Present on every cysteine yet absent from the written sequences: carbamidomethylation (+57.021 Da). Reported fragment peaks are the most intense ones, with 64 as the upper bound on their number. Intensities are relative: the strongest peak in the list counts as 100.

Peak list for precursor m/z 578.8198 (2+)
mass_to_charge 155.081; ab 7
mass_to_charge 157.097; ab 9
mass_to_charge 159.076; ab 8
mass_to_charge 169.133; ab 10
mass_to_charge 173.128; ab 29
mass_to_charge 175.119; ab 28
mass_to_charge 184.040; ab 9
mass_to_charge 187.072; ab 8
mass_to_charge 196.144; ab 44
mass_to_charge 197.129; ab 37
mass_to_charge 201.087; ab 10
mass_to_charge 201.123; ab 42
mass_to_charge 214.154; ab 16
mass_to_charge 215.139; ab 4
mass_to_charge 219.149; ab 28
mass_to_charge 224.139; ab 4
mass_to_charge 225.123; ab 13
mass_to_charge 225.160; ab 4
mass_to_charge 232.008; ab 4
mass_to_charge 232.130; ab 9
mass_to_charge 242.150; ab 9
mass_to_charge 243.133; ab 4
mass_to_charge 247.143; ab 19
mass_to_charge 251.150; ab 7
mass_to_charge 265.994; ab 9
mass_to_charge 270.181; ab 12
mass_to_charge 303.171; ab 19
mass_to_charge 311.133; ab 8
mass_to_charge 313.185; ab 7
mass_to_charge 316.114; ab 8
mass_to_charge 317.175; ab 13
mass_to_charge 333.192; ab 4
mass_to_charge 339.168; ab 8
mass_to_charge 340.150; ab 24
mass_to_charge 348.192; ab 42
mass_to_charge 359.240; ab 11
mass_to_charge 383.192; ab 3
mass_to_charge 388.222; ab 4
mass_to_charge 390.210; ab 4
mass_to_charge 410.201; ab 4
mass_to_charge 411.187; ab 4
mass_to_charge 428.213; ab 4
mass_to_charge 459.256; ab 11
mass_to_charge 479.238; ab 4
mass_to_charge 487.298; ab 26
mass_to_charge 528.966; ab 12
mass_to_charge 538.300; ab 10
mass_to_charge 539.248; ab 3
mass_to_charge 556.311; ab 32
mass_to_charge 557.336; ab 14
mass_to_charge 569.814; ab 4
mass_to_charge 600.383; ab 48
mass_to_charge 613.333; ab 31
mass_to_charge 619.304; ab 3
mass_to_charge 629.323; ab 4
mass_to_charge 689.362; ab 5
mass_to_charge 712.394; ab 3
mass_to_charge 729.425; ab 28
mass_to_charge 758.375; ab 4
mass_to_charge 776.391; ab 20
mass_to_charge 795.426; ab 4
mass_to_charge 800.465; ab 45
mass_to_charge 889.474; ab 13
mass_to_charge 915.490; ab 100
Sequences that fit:
* QIDAEIQALR, 0.99
Mods: none
Molecular formula: C49H85N15O17
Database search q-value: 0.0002
Measured neutral mass: 1155.625 Da
Residues whose order the peaks leave open: Q1-I2, A8-L9
Interpreted peaks:
mass_to_charge 155.081; ab 7; ion ?
mass_to_charge 157.097; ab 9; ion ?
mass_to_charge 159.076; ab 8; ion ?
mass_to_charge 169.133; ab 10; ion ?
mass_to_charge 173.128; ab 29; ion ?
mass_to_charge 175.119; ab 28; ion y1
mass_to_charge 184.040; ab 9; ion ?
mass_to_charge 187.072; ab 8; ion ?
mass_to_charge 196.144; ab 44; ion ?
mass_to_charge 197.129; ab 37; ion ?
mass_to_charge 201.087; ab 10; ion ?
mass_to_charge 201.123; ab 42; ion ?
mass_to_charge 214.154; ab 16; ion a2
mass_to_charge 215.139; ab 4; ion ?
mass_to_charge 219.149; ab 28; ion ?
mass_to_charge 224.139; ab 4; ion b2-H2O
mass_to_charge 225.123; ab 13; ion b2-NH3
mass_to_charge 225.160; ab 4; ion ?
mass_to_charge 232.008; ab 4; ion ?
mass_to_charge 232.130; ab 9; ion ?
mass_to_charge 242.150; ab 9; ion b2
mass_to_charge 243.133; ab 4; ion ?
mass_to_charge 247.143; ab 19; ion ?
mass_to_charge 251.150; ab 7; ion ?
mass_to_charge 265.994; ab 9; ion ?
mass_to_charge 270.181; ab 12; ion ?
mass_to_charge 303.171; ab 19; ion ?
mass_to_charge 311.133; ab 8; ion ?
mass_to_charge 313.185; ab 7; ion internal IQA
mass_to_charge 316.114; ab 8; ion internal DAE
mass_to_charge 317.175; ab 13; ion ?
mass_to_charge 333.192; ab 4; ion ?
mass_to_charge 339.168; ab 8; ion b3-H2O
mass_to_charge 340.150; ab 24; ion b3-NH3
mass_to_charge 348.192; ab 42; ion ?
mass_to_charge 359.240; ab 11; ion y3
mass_to_charge 383.192; ab 3; ion ?
mass_to_charge 388.222; ab 4; ion ?
mass_to_charge 390.210; ab 4; ion ?
mass_to_charge 410.201; ab 4; ion b4-H2O
mass_to_charge 411.187; ab 4; ion b4-NH3
mass_to_charge 428.213; ab 4; ion b4
mass_to_charge 459.256; ab 11; ion ?
mass_to_charge 479.238; ab 4; ion ?
mass_to_charge 487.298; ab 26; ion y4
mass_to_charge 528.966; ab 12; ion ?
mass_to_charge 538.300; ab 10; ion ?
mass_to_charge 539.248; ab 3; ion b5-H2O
mass_to_charge 556.311; ab 32; ion ?
mass_to_charge 557.336; ab 14; ion ?
mass_to_charge 569.814; ab 4; ion prec-H2O++
mass_to_charge 600.383; ab 48; ion y5
mass_to_charge 613.333; ab 31; ion ?
mass_to_charge 619.304; ab 3; ion ?
mass_to_charge 629.323; ab 4; ion ?
mass_to_charge 689.362; ab 5; ion ?
mass_to_charge 712.394; ab 3; ion y6-NH3
mass_to_charge 729.425; ab 28; ion y6
mass_to_charge 758.375; ab 4; ion ?
mass_to_charge 776.391; ab 20; ion ?
mass_to_charge 795.426; ab 4; ion ?
mass_to_charge 800.465; ab 45; ion y7
mass_to_charge 889.474; ab 13; ion ?
mass_to_charge 915.490; ab 100; ion y8

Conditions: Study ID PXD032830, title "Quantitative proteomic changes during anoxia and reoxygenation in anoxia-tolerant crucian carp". Tissue lysis, acetone precipitation, reduction and alkylation, trypsin digestion, ZipTip C18 cleanup; nano-LC on a 50 cm PepMap C18 column with a Q Exactive, data-dependent top-10 HCD, label-free quantification. Proteolysis: trypsin. Instrument | Q Exactive.